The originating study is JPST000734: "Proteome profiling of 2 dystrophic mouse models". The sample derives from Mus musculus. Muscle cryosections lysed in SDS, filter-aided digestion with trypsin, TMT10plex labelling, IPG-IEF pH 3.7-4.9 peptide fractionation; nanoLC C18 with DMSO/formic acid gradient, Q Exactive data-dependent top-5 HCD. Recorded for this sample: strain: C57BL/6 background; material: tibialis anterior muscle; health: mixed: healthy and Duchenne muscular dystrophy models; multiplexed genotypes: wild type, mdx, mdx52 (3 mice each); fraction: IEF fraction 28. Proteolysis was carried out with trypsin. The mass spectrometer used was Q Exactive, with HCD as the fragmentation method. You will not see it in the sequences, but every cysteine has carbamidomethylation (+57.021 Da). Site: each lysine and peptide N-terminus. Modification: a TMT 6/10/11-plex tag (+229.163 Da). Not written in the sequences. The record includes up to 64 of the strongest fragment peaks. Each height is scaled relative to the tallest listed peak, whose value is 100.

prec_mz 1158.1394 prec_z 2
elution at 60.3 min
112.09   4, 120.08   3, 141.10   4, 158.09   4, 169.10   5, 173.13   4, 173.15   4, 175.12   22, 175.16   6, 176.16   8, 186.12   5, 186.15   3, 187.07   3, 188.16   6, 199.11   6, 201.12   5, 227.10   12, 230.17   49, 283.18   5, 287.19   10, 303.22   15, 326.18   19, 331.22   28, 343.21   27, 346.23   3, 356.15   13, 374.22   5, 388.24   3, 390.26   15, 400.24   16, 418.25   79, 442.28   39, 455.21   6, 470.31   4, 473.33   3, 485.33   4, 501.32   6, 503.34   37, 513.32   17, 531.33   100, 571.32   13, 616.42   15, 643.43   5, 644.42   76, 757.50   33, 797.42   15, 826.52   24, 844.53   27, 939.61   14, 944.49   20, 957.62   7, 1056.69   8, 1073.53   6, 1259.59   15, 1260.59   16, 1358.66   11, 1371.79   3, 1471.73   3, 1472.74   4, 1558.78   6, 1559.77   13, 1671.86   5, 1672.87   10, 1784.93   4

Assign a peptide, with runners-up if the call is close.
TSLILSLVGEEFPEEVPAR
Assignment confidence: 99%

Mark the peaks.
175.12 y1, 343.21 y3, 442.28 y4, 571.32 y5, 797.42 y7, 944.49 y8, 1073.53 y9, 1259.59 y11, 1358.66 y12, 1471.73 y13, 1558.78 y14, 1671.86 y15, 1784.93 y16, 331.22 b1, 418.25 b2, 531.33 b3, 644.42 b4, 757.50 b5, 844.53 b6, 957.62 b7, 1056.69 b8, 1371.79 b11, 158.09 y1-17, 326.18 y3-17, 400.24 b2-18, 513.32 b3-18, 826.52 b6-18, 939.61 b7-18, 303.22 a1, 390.26 a2, 503.34 a3, 616.42 a4, 141.10 internal PA-28, 169.10 internal PA, 173.13 internal SL-28, 187.07 internal GE, 199.11 internal PE-28, 201.12 internal SL, 227.10 internal PE, 356.15 internal PEE, 455.21 internal PEEV, 112.09 imm R-17, 120.08 imm F, 230.17 cleaved tag, 1260.59 y11 M+1, 1472.74 y13 M+1, 1672.87 y15 M+1